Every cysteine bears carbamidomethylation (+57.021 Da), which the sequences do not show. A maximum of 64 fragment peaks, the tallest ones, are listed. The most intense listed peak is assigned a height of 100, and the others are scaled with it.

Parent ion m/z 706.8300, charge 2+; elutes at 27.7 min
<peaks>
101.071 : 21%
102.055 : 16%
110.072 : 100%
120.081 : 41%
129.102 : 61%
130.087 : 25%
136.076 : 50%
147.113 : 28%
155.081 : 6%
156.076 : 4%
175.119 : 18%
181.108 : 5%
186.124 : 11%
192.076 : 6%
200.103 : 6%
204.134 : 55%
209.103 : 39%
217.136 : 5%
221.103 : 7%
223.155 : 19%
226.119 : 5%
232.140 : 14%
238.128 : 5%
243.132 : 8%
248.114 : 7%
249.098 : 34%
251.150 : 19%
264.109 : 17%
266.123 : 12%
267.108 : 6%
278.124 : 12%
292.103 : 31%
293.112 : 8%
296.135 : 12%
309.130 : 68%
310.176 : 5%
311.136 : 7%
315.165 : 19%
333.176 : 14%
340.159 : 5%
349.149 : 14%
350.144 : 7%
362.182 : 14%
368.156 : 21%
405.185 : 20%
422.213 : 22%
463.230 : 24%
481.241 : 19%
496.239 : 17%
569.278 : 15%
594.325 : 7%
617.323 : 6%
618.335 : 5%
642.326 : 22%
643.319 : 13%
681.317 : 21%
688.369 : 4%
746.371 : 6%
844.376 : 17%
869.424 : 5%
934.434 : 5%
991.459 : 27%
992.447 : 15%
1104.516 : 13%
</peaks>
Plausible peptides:
1. (carb)-QHLFYGQYEGK [0.99]
Chemical formula: C65H89N17O19; Calculated mass: 1411.6521 Da; Mass error: -4.7 ppm; Matched intensity: 66%; Bond coverage: 8 of 10; From protein: Importin-9 (IPO9, Q96P70); Organism: Homo sapiens; Measured neutral mass: 1411.645 Da; Order not shown by the fragments: Q1-H2, G6-Q7
Matched peaks: Q immonium 101.071 | E immonium 102.055 | H immonium 110.072 | F immonium 120.081 | y1-18 129.102 | y1-17 130.087 | Y immonium 136.076 | y1 147.113 | y2-18 186.124 | y2 204.134 | HL-28 internal 223.155 | HL internal 251.150 | b2-17 292.103 | YE internal 293.112 | b2 309.130 | FY internal 311.136 | y3-18 315.165 | y3 333.176 | YGQ internal 349.149 | b3-17 405.185 | b3 422.213 | LFYG internal 481.241 | y4 496.239 | b4 569.278 | y6 681.317 | y7 844.376 | y8 991.459 | y9 1104.516

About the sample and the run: Organism(s): Homo sapiens. The sample: material: lung tissue; clinical group: lung squamous cell carcinoma tumor; method: label-free LC-MS/MS, Q Exactive, basic reversed-phase fractionation; fraction: bRPLC fraction 01. Digestion protease: trypsin. Fragment ions were generated by HCD.